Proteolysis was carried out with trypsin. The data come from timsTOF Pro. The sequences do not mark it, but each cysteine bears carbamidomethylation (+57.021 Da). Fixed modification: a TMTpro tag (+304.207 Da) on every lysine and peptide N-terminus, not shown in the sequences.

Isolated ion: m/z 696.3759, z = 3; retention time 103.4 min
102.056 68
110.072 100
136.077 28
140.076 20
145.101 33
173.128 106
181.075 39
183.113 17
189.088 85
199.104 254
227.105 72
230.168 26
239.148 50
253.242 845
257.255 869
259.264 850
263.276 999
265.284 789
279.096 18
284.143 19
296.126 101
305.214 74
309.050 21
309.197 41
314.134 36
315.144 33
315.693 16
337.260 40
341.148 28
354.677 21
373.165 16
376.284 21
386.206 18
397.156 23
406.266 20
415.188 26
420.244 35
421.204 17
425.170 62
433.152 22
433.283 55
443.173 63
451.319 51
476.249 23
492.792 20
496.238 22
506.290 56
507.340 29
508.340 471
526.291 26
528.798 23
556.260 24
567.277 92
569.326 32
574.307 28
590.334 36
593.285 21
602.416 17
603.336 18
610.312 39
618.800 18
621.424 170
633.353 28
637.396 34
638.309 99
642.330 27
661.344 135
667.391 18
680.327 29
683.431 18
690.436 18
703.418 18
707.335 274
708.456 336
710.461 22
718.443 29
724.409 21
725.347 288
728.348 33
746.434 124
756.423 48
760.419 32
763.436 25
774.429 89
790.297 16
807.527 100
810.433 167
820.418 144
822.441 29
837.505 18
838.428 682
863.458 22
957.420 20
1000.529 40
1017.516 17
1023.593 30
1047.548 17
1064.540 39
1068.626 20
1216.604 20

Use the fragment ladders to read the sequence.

The 3+ precursor ion, m/z 696.3759, has neutral mass 2086.106 Da.

The y-ion series, read from the C-terminus, with a start of 19.018 (water plus a proton):
y1 451.319: +432.301 = K(+304.21)
y2 508.340: +57.021 = G
y3 621.424: +113.084 = L/I
y4 708.456: +87.032 = S
y5 807.527: +99.071 = V
y7 1023.593: +216.066 = perhaps D + T, or E + S (order unknown)
Delta mass, final y ion to intact peptide (MH+): 1063.52 = an open gap

b series read N-terminus first; origin at a proton (1.007):
b1 420.244: +419.237 = D with the terminal +304.21
b2 567.277: +147.033 = M(+15.99)
b3 638.309: +71.032 = A
b4 725.347: +87.038 = S
b5 838.428: +113.081 = L/I
b7 1064.540: +226.112 = perhaps E + P (order unknown)

Together the steps give DM[+15.9949]ASL{226.112}{216.066}VSLGK, with each open stretch written as its mass. L is written for L/I.

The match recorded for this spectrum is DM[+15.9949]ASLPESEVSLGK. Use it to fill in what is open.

226.112: PE, 226.095 by calculation
216.066: SE, 216.075 by calculation
Total: 2086.111 Da calculated, 2086.106 Da from the precursor.

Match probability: 0.99
Peaks accounted for: 451.319 -> y(1), 508.340 -> y(2), 621.424 -> y(3), 708.456 -> y(4), 807.527 -> y(5), 1023.593 -> y(7), 420.244 -> b(1), 567.277 -> b(2), 638.309 -> b(3), 725.347 -> b(4), 838.428 -> b(5), 1064.540 -> b(7), 690.436 -> y(4)-H2O, 661.344 -> b(4)-CH4SO, 707.335 -> b(4)-H2O, 774.429 -> b(5)-CH4SO, 820.418 -> b(5)-H2O, 1000.529 -> b(7)-CH4SO, 1216.604 -> b(9)-CH4SO, 610.312 -> a(3), 810.433 -> a(5), 296.126 -> int(PES-H2O), 314.134 -> int(PES), 443.173 -> int(PESE), 102.056 -> immonium E, 305.214 -> cleaved tag